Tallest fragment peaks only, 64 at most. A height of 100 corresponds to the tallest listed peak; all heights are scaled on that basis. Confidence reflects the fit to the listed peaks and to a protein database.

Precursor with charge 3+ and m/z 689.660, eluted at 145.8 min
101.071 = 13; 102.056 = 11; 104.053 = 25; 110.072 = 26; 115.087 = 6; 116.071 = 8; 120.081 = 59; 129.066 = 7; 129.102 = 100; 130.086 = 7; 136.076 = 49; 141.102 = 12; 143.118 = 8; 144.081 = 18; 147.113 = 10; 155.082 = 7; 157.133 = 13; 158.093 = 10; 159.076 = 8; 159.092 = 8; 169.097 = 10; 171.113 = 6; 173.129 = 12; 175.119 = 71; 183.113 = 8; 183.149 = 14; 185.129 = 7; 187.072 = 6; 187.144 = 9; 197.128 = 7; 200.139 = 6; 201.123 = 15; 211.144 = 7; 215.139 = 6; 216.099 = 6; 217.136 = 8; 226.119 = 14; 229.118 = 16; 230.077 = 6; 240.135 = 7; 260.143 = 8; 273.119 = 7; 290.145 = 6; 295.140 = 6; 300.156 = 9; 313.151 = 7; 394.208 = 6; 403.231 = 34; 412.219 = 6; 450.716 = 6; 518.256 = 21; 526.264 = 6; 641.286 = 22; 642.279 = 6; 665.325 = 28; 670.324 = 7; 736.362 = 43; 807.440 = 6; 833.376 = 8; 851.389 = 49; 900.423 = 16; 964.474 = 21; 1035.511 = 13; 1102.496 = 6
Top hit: MKPAGSVNDMALDAFDLDR via the M+1 peak (90%)
Formula: C87H140N24O30S2; Monoisotopic mass: 2064.9609 Da; Backbone bonds with an ion: 12 of 18; Protein match: Ena/VASP-like protein (EVL, Q9UI08); Protein's organism: Homo sapiens; Precursor neutral mass: 2065.958 Da (M+1 peak)
Ion assignments:
175.12	y1+
290.15	y2+
403.23	y3+
518.26	y4+
665.33	y5+
736.36	y6+
851.39	y7+
964.47	y8+
1035.51	y9+
641.29	y11++
260.14	b2+
900.42	b9+
450.72	b9++
1102.50	b11+
158.09	y1-NH3+
273.12	y2-NH3+
833.38	y7-H2O+
101.07	internal AG-CO
129.07	internal AG
141.10	internal PA-CO
157.13	internal AL-CO
159.08	internal DA-CO
169.10	internal PA
185.13	internal AL
187.07	internal DA
201.12	internal LD-CO
216.10	internal AGS
226.12	internal PAG
229.12	internal LD
230.08	internal ND
300.16	internal ALD
313.15	internal PAGS
412.22	internal PAGSV
526.26	internal PAGSVN
104.05	Imm-M
120.08	Imm-F

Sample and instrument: Sample source (organism): Homo sapiens. The sample: material: peripheral blood mononuclear cells; treatment: inflammatory stimulation plus dexamethasone; extract: nuclear proteins; method: Q Exactive LC-MS/MS. Peptides were generated by digestion with trypsin. Spectra were acquired by HCD fragmentation.